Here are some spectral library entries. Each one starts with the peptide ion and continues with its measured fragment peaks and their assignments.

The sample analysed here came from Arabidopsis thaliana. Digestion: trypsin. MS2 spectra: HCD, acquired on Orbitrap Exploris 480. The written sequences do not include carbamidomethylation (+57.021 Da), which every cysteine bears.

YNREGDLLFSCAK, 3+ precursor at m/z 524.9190
120.079 55 immonium F
129.101 41 y1-H2O
130.084 20 y1-NH3
133.041 11 immonium C(cam)
136.073 54 immonium Y
147.111 35 y1
201.121 15 y2-NH3
218.147 24 y2
228.095 23
355.035 11
378.178 26 y3
410.695 19
465.207 39 y4
572.226 15
612.271 80 y5
685.319 12
725.356 16 y6
735.298 100 b6
848.379 45 b7
961.456 12 b8
Confidence in the match: 99%

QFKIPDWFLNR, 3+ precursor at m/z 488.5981
120.079 79 immonium F
129.100 56
130.063 22
135.441 6
143.843 6
149.044 9
159.089 80 immonium W
167.053 13
170.057 11
175.116 23 y1
213.083 19 internal PD
231.109 9
233.162 18 internal FL-CO
258.122 10 b2-H2O
261.157 8 internal FL
272.130 10 y2-NH3
276.129 7 b2
289.158 24 y2
326.079 7
359.684 8 y5-NH3²⁺
362.099 13
386.214 13 b3-H2O
387.197 13 b3-NH3
399.160 14 internal PDW
400.979 69
402.240 100 y3
403.075 9
404.071 28
412.077 9
413.078 13
418.987 84
419.049 11
422.081 12
435.234 9
435.725 9
470.079 7
473.028 15
482.056 10
482.275 8
499.299 9 b4-H2O
500.278 36 b4-NH3
549.306 98 y4
580.134 12
638.173 7
712.360 16 b6-NH3
714.423 7
735.381 29 y5
785.351 11
850.411 14 y6
851.429 8
898.438 8 b7-NH3
947.463 19 y7
Confidence in the match: 99%